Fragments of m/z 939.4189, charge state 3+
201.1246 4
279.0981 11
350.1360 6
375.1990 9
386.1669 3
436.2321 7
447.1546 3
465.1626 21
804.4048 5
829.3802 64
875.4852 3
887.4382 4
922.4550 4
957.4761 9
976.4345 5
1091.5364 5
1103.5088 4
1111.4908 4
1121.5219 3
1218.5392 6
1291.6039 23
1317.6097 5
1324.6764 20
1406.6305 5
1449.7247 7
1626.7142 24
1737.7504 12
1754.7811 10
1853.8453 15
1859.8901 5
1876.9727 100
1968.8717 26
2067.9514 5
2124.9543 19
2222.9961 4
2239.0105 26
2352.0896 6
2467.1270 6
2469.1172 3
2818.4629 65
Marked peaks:
  375.1990 y3
  829.3802 y7
  957.4761 y8
  1291.6039 y11
  1406.6305 y12
  1626.7142 y14
  1754.7811 y15
  1853.8453 y16
  1968.8717 y17
  2067.9514 y18
  2124.9543 y19
  2239.0105 y20
  2352.0896 y21
  2467.1270 y22
  350.1360 b3
  465.1626 b4
  1103.5088 y9-NH3
  1737.7504 y15-NH3
  976.4345 y17-NH3++
  1111.4908 y20-NH3++
  447.1546 b4-H2O
  279.0981 internal-YD
  386.1669 internal-NGVD
Sequences that fit:
1. DAYDINGVDVQGYDGNYKPQNDAER (prob. 0.98)
Modifications: none | Molecular formula: C119H174N34O46 | Calculated monoisotopic mass: 2815.2321 Da | Mass error: +1.0 ppm | Backbone bonds with an ion: 14 of 24 | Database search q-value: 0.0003 | Protein match: UPF0182 protein SRIMR7_13485 (SRIMR7_13485, A0ABY3YYN7) | Measured neutral mass: 2815.235 Da

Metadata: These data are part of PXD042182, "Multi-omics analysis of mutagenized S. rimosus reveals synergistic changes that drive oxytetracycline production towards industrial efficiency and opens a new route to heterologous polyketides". The material is from Streptomyces rimosus subsp. rimosus. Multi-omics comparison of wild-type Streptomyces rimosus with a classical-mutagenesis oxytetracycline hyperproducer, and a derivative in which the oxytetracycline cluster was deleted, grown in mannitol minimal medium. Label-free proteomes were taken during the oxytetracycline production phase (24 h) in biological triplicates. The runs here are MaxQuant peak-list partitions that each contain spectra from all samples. Conditions of this sample: material: cells. The protein sample was treated with trypsin for digestion. Mass spectrometer used: Q Exactive HF. Peaks come from MaxQuant's processed lists, in which most multiply charged fragments are given as 1+.